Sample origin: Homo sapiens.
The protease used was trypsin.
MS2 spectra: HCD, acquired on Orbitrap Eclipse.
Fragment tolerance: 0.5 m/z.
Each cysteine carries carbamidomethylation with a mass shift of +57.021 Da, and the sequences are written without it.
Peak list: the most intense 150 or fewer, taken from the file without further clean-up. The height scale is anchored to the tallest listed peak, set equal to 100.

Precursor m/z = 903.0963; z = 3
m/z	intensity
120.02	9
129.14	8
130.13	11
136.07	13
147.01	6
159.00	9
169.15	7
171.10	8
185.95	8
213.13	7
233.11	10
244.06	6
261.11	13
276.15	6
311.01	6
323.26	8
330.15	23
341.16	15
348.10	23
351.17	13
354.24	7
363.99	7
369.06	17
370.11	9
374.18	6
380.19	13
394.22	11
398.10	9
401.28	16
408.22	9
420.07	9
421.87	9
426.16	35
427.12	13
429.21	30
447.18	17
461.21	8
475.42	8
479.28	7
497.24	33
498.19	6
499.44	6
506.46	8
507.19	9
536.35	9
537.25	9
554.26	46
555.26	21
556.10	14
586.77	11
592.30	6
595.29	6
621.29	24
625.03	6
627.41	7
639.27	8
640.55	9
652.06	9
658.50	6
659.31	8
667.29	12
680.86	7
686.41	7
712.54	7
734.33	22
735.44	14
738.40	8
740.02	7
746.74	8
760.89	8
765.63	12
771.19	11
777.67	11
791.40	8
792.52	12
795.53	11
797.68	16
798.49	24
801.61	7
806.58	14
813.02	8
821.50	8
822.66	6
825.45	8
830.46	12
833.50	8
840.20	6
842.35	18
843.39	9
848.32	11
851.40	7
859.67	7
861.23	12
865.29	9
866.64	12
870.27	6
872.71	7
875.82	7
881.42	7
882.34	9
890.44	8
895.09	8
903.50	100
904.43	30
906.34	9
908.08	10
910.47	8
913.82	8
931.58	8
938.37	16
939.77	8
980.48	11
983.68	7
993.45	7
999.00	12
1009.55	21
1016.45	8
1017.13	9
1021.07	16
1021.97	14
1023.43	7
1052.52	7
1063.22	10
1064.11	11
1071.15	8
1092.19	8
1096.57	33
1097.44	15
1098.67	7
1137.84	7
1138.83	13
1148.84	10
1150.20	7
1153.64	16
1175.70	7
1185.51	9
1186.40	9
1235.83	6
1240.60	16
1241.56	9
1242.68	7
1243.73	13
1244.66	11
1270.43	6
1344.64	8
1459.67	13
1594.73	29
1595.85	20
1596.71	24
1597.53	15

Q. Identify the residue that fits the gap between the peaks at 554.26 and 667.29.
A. Observed 113.03, residue mass 113.08, matched to leucine or isoleucine (L/I).

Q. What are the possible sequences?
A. (-17.03)-QASVGAGIPYSVPAWSCQMICGSGLK, probability 99%

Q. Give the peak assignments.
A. y1-H2O = 129.14; y1-NH3 = 130.13; immonium Y = 136.07; y1 = 147.01; immonium W = 159.00; b4-H2O = 351.17; b4 = 369.06; b5-H2O = 408.22; b5 = 426.16; b5 M+1 = 427.12; y5 = 461.21; b6 = 497.24; b6 M+1 = 498.19; b7-NH3 = 537.25; b7 = 554.26; b7 M+1 = 555.26; y6 = 621.29; b8 = 667.29; y7 or b15 2+ = 734.33; y14 2+ = 797.68; y8 = 865.29; b10-NH3 = 910.47; y9 = 993.45; y18 2+ = 1021.07; b12-NH3 = 1096.57; b12-NH3 M+1 = 1097.44; y10 = 1153.64; y11 = 1240.60; y11 M+1 = 1241.56; y14 = 1594.73; y14 M+1 = 1595.85

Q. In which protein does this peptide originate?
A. Acetyl-CoA acetyltransferase, cytosolic (ACAT2, Q9BWD1), residues 72 to 97.